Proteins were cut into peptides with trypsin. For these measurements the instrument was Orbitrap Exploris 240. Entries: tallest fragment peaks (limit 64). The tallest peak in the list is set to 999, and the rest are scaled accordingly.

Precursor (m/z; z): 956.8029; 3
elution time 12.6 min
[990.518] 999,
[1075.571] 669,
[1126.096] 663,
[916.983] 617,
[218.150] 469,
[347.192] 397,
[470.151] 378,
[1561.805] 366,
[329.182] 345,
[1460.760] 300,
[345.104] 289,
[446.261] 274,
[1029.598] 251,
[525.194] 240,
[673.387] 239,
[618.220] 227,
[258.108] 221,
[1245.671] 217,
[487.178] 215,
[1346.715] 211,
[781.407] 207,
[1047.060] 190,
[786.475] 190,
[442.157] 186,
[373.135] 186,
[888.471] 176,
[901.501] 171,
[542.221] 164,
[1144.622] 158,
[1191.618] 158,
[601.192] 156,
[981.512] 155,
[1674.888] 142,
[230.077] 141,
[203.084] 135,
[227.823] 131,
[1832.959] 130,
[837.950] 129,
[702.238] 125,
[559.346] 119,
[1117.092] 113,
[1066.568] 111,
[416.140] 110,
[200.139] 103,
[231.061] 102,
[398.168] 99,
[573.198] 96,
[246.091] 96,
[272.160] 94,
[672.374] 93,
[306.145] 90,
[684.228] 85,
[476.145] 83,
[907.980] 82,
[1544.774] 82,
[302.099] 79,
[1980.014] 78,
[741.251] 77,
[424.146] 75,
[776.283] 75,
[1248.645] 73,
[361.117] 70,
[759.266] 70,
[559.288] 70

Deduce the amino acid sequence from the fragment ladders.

The precursor's neutral mass is 2867.387 Da, given m/z 956.8029 and charge 3+.

We read the y series from the C-terminus, starting from water plus a proton (19.018):
y2 218.150: +199.132 = perhaps A + K (order unknown)
y3 347.192: +129.042 = E
y4 446.261: +99.069 = V
y5 559.346: +113.085 = L/I
y6 673.387: +114.041 = N
y7 786.475: +113.088 = L/I
y8 901.501: +115.026 = D
y9 1029.598: +128.097 = K
y10 1144.622: +115.024 = D
y11 1245.671: +101.049 = T
y12 1346.715: +101.044 = T
y13 1460.760: +114.045 = N
y14 1561.805: +101.045 = T
y15 1674.888: +113.083 = L/I
y17 1832.959: +158.071 = perhaps A + S, or G + T (order unknown)
y18 1980.014: +147.055 = F
Gap between the last y ion and the whole peptide (MH+): 888.38 = an unassigned stretch

b series, reading in from the N-terminus, initial value a proton (1.007):
b ion 258.108: +257.101 = perhaps A + W, or E + Q (order unknown)
b ion 373.135: +115.027 = D
b ion 487.178: +114.043 = N
b ion 618.220: +131.042 = M
b ion 776.283: +158.063 = perhaps A + S, or G + T (order unknown)

b 776.283 plus y 1980.014 differs from the neutral mass plus two protons by 113.10 = L/I

Combined: <257.101>DNM<158.063>LF<158.071>LTNTTDKDLNLVE<199.132>. These steps give only the mass of each gap. Mass does not tell L from I, so L stands for either.

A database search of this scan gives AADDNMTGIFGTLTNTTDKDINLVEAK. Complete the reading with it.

The gap of 257.101 is AAD, calculated 257.101.
The gap of 158.063 is TG, calculated 158.069.
The gap of 158.071 is GT, calculated 158.069.
The gap of 199.132 is AK, calculated 199.132.
Whole peptide: calculated 2867.386 Da, measured 2867.387.

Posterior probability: 0.99
Assignments: 200.139: y2-H2O; 218.150: y2; 230.077: int. DN; 231.061: int. DD; 246.091: int. NM; 258.108: b3; 272.160: int. TGI; 302.099: int. ADD; 306.145: int. FGT; 329.182: y3-H2O; 345.104: int. DDN; 347.192: y3; 361.117: int. DNM; 373.135: b4; 416.140: int. ADDN; 446.261: y4; 470.151: b5-NH3; 476.145: int. DDNM; 487.178: b5; 559.346: y5; 601.192: b6-NH3; 618.220: b6; 673.387: y6; 702.238: b7-NH3; 759.266: b8-NH3; 776.283: b8; 781.407: y14^2; 786.475: y7; 837.950: y15^2; 888.471: y16^2; 901.501: y8; 907.980: y17-H2O^2; 916.983: y17^2; 981.512: y18-H2O^2; 990.518: y18^2; 1029.598: y9; 1047.060: y19^2; 1066.568: y20-H2O^2; 1075.571: y20^2; 1117.092: y21-H2O^2; 1126.096: y21^2; 1144.622: y10; 1191.618: y22^2; 1245.671: y11; 1248.645: y23^2; 1346.715: y12; 1460.760: y13; 1544.774: y14-NH3; 1561.805: y14; 1674.888: y15; 1832.959: y17; 1980.014: y18